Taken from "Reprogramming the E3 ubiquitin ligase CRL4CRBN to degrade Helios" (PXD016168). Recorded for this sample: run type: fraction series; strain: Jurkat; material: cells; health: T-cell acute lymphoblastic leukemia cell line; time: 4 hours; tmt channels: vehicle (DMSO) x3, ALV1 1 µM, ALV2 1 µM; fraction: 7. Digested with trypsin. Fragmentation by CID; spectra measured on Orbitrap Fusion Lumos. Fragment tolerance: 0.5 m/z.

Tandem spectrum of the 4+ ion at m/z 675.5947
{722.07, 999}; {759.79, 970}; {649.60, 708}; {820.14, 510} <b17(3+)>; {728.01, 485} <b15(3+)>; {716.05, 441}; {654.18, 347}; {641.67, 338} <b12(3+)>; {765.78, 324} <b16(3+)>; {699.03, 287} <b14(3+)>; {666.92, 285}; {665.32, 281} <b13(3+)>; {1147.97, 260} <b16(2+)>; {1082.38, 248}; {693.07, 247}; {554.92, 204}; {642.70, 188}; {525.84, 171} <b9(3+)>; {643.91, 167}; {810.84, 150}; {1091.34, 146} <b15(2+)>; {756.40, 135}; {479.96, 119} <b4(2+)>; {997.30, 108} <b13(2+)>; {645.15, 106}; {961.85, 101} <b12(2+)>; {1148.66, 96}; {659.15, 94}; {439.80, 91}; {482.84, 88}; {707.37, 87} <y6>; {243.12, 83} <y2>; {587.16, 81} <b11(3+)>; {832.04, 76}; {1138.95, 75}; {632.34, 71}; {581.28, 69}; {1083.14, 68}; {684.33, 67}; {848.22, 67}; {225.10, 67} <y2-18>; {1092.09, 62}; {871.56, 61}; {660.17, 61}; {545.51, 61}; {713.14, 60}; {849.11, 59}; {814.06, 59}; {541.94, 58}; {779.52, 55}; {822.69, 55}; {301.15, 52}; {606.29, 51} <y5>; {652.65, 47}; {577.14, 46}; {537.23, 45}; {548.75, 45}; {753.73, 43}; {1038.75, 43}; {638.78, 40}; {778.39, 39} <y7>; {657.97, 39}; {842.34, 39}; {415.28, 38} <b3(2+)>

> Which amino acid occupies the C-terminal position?
Serine (S).

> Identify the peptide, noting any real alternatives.
[TMT6plex]-LK[TMT6plex]EESRDEESPYATSLYHS
Estimated confidence: 95%

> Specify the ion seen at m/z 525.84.
The peak at m/z 525.84 comes from b9(3+), that is, the first 9 residues (LKEESRDEE), charge 3+.

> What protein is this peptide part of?
LysM and putative peptidoglycan-binding domain-containing protein 2 (LYSMD2, Q8IV50), residues 197 to 215.

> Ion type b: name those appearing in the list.
b3, b4, b9, b11, b12, b13, b14, b15, b16 and b17.